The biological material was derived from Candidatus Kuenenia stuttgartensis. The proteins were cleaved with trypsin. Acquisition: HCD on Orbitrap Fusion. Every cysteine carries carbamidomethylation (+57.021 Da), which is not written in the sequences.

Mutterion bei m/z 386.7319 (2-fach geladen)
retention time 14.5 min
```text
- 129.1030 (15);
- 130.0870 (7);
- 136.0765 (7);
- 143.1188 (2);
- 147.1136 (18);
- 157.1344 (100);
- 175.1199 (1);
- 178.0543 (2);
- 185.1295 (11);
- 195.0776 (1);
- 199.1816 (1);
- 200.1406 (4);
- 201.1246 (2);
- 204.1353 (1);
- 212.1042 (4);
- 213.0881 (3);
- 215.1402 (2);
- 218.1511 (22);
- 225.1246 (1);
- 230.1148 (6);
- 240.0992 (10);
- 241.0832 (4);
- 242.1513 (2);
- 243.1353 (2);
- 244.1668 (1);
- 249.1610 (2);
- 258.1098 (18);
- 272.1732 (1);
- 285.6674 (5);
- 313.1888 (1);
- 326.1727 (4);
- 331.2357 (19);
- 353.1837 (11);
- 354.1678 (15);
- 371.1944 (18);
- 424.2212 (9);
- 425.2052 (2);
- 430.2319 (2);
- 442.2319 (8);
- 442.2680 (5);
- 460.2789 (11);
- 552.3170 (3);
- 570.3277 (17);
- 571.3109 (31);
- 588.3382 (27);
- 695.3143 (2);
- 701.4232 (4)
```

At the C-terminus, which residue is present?
K, lysine.

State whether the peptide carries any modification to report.
No, none.

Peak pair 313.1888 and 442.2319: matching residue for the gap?
The gap is 129.0431, which matches glutamate (E), residue mass 129.0426.

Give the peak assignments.
m/z 147.11: y1 +K
m/z 218.15: y2 +A
m/z 331.24: y3 +L
m/z 460.28: y4 +E
m/z 588.34: y5 +Q
m/z 701.42: y6 +I
m/z 185.13: b2 +AI
m/z 313.19: b3 +Q
m/z 442.23: b4 +E
m/z 129.10: y1-H2O
m/z 130.09: y1-NH3
m/z 200.14: y2-H2O
m/z 201.12: y2-NH3
m/z 442.27: y4-H2O
m/z 570.33: y5-H2O
m/z 571.31: y5-NH3
m/z 285.67: y5-H2O++
m/z 424.22: b4-H2O
m/z 425.21: b4-NH3
m/z 157.13: a2
m/z 215.14: internal EL-CO
m/z 225.12: internal EL-H2O
m/z 230.11: internal QE-CO
m/z 240.10: internal QE-H2O
m/z 242.15: internal IQ
m/z 243.14: internal EL
m/z 258.11: internal QE
m/z 353.18: internal IQE-H2O
m/z 371.19: internal IQE

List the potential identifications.
AIQELAK
Probability: 99%

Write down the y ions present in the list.
y1, y2, y3, y4, y5 and y6.

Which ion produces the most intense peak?
The ion a2 gives the peak at m/z 157.1344; it corresponds to the first 2 residues (AI), charge 1+, minus CO.